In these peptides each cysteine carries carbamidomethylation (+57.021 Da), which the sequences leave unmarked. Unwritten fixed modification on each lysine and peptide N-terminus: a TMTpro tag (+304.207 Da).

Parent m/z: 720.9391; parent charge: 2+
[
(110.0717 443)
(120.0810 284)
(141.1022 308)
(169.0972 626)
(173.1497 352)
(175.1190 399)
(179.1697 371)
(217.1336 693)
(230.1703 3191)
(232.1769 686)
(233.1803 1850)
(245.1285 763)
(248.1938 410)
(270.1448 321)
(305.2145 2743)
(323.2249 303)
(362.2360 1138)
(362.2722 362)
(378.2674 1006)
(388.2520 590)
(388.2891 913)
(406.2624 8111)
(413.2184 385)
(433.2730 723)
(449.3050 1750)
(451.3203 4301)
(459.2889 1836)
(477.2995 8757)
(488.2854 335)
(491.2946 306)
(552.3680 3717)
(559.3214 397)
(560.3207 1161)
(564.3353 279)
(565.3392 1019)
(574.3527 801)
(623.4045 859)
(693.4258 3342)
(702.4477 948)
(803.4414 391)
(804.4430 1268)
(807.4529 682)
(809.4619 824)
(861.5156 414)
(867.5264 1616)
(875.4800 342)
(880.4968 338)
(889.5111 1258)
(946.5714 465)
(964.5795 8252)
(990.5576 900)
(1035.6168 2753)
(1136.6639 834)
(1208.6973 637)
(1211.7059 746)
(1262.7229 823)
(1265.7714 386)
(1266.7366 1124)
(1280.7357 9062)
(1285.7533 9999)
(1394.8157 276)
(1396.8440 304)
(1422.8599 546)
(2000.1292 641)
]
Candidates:
1. TAPFPATK - very strong, 99%
Theoretical neutral mass: 1439.8633 Da
Precursor mass error: +0.2 ppm
Backbone bonds with an ion: 6 of 7
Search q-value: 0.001
Observed mass: 1439.864 Da
Order not fixed by the main ion series: F4-P5
Annotated peaks:
120.08,imm(F)
141.10,int(AP-CO)
169.10,int(AP)
217.13,int(PF-CO)
245.13,int(PF)
270.14,int(PAT)
305.21,intact tag
378.27,a1
406.26,b1
413.22,int(APFP)
449.31,a2
451.32,y1
459.29,b2-H2O
477.30,b2
552.37,y2
574.35,b3
623.40,y3
702.45,y4-H2O
861.52,a6
867.53,y5
889.51,b6
946.57,y6-H2O
964.58,y6
990.56,b7
1035.62,y7

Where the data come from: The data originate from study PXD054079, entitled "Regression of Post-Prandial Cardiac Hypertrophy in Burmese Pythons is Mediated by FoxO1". The sample material stems from Python bivittatus. Recorded for this sample: material: heart ventricle tissue; mixed: pooled feeding timepoints (TMT multiplex). Protein digestion was performed with trypsin. The measurements were made on Q Exactive HF-X. Fragment peaks have been charge-reduced to 1+ wherever their charge could be determined.